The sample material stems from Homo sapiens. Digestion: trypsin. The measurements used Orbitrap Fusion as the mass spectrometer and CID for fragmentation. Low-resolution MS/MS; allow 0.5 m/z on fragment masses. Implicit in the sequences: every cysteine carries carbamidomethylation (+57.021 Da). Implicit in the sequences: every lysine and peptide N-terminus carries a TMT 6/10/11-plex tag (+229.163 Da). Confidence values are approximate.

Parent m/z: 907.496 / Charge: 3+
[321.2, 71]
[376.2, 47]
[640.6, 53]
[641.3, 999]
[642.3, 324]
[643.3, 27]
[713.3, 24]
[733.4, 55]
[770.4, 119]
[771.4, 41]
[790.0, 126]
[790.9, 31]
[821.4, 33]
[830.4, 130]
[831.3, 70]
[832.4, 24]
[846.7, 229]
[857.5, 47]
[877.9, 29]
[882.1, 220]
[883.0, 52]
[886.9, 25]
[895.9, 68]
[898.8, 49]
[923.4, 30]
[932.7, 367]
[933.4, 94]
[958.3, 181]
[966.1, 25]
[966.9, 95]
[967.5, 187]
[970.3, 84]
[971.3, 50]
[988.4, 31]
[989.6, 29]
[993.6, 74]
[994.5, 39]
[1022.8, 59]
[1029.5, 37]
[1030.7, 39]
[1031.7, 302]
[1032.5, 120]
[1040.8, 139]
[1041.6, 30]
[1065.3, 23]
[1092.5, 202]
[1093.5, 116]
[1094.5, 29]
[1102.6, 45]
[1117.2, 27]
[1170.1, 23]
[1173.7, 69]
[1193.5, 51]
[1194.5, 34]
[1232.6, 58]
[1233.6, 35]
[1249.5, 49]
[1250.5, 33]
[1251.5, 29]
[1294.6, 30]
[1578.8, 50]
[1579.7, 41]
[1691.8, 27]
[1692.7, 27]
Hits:
1. SDIDAVYVTTNGIIATSEPPAK	high, 99%
Modifications: only the fixed ones | Intensity explained: 67% | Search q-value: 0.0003 | Stretches of unproven order: S1-V6, Y7-V8, N11-G12, P19-A21
Marked peaks:
mz,ion
376.2,y1
641.3,y4
321.2,y4++
770.4,y5
857.5,y6
958.3,y7
1029.5,y8
830.4,b6
1092.5,b8
1193.5,b9
1294.6,b10
733.4,b12++
1578.8,b13
790.0,b13++
1691.8,b14
846.7,b14++
882.1,b15++
932.7,b16++
1040.8,b18++
713.3,b5-H2O
923.4,b16-H2O++
966.9,b17-H2O++
642.3,y4 13C
771.4,y5 13C
831.3,b6 13C
1093.5,b8 13C
1194.5,b9 13C
1579.7,b13 13C
1692.7,b14 13C